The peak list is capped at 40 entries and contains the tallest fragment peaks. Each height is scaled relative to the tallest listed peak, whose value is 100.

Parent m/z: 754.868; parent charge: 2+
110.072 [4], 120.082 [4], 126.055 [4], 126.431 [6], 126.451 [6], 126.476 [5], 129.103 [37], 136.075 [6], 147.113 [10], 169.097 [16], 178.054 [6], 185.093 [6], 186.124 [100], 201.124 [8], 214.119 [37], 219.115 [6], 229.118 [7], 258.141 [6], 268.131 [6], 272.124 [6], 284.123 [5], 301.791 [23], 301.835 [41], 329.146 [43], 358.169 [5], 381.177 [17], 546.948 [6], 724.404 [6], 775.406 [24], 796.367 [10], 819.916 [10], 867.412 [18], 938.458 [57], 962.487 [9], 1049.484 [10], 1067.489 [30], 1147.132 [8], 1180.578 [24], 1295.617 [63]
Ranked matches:
#1 NVDLEAANEDYKK: 99%
Mods: none; Formula: C64H101N17O25; Matched intensity: 66%; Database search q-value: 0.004; Protein match: Uncharacterized protein (SMACR_02671, A0A8S9A356); Protein positions: 33-45; Species: Sordaria macrospora; Termini: one end was not made by the enzyme
Annotated peaks: 147.113 -> y1 +K | 867.412 -> y7 | 938.458 -> y8 +A | 1067.489 -> y9 +E | 1180.578 -> y10 +L | 1295.617 -> y11 +D | 214.119 -> b2 +NV | 329.146 -> b3 +D | 129.103 -> y1-H2O | 1049.484 -> y9-H2O | 186.124 -> a2 | 201.124 -> int DL-CO | 229.118 -> int DL | 272.124 -> int EAA | 136.075 -> immonium Y

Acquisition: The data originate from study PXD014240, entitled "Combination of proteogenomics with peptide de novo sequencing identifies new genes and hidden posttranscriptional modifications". The sample was prepared from Sordaria macrospora. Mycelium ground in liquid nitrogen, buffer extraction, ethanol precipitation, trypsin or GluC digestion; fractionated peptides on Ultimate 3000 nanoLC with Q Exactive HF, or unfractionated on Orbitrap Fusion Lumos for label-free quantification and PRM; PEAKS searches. Conditions of this sample: strain: R19027 (wild type); genotype: wild type; genome: PRJNA391581; material: mycelium; time: 7 days; medium: BMM liquid medium; method: trypsin digestion, pH 8. The protease here was trypsin.